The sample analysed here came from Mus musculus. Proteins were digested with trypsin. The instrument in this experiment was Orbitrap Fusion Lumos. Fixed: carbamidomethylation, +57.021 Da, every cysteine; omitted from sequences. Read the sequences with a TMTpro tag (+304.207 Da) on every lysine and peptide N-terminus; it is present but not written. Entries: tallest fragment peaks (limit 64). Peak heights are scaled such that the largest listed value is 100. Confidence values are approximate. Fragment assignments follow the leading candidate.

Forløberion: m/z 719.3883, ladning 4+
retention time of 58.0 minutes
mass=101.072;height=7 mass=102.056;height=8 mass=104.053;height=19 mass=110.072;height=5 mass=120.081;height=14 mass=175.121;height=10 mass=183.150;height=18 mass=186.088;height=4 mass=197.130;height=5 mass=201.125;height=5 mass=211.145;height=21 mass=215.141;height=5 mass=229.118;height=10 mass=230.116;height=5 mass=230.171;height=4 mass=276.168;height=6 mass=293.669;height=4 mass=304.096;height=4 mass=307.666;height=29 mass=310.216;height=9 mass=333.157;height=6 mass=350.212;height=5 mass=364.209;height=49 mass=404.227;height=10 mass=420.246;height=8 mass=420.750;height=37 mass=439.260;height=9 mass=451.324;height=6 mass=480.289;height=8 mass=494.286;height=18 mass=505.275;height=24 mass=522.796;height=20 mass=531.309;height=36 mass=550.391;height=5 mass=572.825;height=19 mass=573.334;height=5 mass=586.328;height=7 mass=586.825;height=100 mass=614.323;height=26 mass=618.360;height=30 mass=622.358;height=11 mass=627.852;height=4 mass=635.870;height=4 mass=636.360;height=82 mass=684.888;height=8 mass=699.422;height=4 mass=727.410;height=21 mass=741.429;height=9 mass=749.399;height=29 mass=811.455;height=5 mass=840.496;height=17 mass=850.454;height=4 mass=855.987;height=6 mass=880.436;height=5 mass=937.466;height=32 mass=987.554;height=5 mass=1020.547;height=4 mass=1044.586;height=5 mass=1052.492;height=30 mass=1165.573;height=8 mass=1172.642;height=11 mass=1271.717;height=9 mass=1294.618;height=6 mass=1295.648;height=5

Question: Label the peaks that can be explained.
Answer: y1 = 175.121 | y2 = 276.168 | y3 = 404.227 | y4 = 505.275 | y5 = 618.360 | y6 = 749.399 | y7 = 880.436 | y8 = 937.466 | y9 = 1052.492 | y10 = 1165.573 | y11 = 1294.618 | b1 = 420.246 | b3 = 614.323 | b3++ = 307.666 | b4 = 727.410 | b4++ = 364.209 | b5 = 840.496 | b5++ = 420.750 | b6 = 987.554 | b6++ = 494.286 | b7 = 1044.586 | b7++ = 522.796 | b8 = 1172.642 | b8++ = 586.825 | b9 = 1271.717 | b9++ = 636.360 | b10++ = 684.888 | b11++ = 741.429 | b9-NH3++ = 627.852 | a3 = 586.328 | internal PL-CO = 183.150 | internal GQ = 186.088 | internal VP = 197.130 | internal VE-CO = 201.125 | internal PL = 211.145 | internal LT = 215.141 | internal VE = 229.118 | internal TQ = 230.116 | internal DGM = 304.096 | internal VPL = 310.216 | internal FGQ = 333.157 | internal PLVE = 439.260 | immonium Q = 101.072 | immonium E = 102.056 | immonium M = 104.053 | immonium H = 110.072 | immonium F = 120.081

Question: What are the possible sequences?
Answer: DGHLLFGQVPLVEIDGMMLTQTR
Confidence: 0.99

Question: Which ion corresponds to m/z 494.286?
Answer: The signal at m/z 494.286 is annotated b6++: the first 6 residues (DGHLLF), charge 2+.

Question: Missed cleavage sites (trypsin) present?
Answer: None present.

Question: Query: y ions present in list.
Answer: y1, y2, y3, y4, y5, y6, y7, y8, y9, y10 and y11.

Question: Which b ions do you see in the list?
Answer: b1, b3, b4, b5, b6, b7, b8, b9, b10 and b11.